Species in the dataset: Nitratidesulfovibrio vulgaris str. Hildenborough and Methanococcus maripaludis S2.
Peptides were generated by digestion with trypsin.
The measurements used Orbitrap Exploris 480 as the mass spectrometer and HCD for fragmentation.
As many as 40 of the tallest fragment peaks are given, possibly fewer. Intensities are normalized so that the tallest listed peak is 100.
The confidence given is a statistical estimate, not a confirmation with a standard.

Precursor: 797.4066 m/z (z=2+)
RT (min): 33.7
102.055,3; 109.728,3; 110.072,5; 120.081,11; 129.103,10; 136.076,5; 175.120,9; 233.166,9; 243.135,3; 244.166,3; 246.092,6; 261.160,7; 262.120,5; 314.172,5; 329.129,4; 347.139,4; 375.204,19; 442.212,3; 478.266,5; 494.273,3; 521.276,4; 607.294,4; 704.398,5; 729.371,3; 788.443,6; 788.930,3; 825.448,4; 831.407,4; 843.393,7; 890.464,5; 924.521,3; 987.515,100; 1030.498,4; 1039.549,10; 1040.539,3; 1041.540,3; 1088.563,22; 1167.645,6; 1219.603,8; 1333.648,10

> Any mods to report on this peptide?
No modification to report.

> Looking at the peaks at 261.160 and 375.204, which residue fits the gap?
Subtraction gives 114.044, which matches the residue mass of asparagine (N) (114.043).

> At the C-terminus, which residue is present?
It is arginine (R).

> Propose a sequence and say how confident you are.
LFNMTPGESLTLDR (secure)

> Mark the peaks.
Imm-E 102.055, Imm-F 120.081, y1 175.120, a2 233.166, internal NM 246.092, b2 261.160, internal FN 262.120, internal NMT-H2O 329.129, internal NMT 347.139, b3 375.204, b5 607.294, y6 704.398, y8 890.464, y9 987.515, y10 1088.563, y11 1219.603, y12 1333.648